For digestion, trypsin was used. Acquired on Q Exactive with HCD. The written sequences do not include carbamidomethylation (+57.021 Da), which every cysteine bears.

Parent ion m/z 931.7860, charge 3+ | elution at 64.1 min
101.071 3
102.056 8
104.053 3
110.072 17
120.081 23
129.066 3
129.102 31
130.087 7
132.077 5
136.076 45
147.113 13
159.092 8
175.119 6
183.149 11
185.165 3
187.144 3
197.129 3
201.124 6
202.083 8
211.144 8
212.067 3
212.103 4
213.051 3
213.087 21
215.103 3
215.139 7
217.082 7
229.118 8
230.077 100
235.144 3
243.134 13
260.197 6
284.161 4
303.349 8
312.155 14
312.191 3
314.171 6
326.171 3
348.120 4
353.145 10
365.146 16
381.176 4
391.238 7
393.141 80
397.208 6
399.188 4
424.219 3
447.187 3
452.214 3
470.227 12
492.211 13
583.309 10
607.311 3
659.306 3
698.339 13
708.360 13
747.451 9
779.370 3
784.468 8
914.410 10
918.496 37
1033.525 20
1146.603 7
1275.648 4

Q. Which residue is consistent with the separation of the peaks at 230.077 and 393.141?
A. With a residue mass of 163.063, tyrosine (Y) matches the gap of 163.064.

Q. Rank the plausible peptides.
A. DNYVPDVSALDTDLEIDPITSEMLK
Confidence: secure, 99%
Alternative assignments: none

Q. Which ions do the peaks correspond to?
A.
102.056 → immonium E
104.053 → immonium M
129.102 → y1-H2O
130.087 → y1-NH3
136.076 → immonium Y
147.113 → y1
183.149 → int. PI-CO
187.144 → int. IT-CO
197.129 → int. VP
201.124 → int. LD-CO
202.083 → a2
211.144 → int. PI
212.067 → b2-H2O
213.051 → b2-NH3
213.087 → int. PD
215.103 → int. DV
215.139 → int. IT
217.082 → int. DT
229.118 → int. LD
230.077 → b2
243.134 → int. LE
260.197 → y2
312.155 → int. VPD
312.191 → int. PIT
326.171 → int. IDP
348.120 → int. SEM
365.146 → a3
391.238 → y3
393.141 → b3
399.188 → int. PDVS
470.227 → int. PDVSA
492.211 → b4
583.309 → int. PDVSAL
607.311 → y5
659.306 → int. PITSEM
708.360 → y6
918.496 → y8
1033.525 → y9
1146.603 → y10
1275.648 → y11

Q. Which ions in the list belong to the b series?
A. b2, b3 and b4.

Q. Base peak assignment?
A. mz=230.077; ion=b2; description=the first 2 residues (DN), charge 1+

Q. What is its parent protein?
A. Uncharacterized protein (BOX15_Mlig012633g1, A0A267DWG8), residues 82 to 106.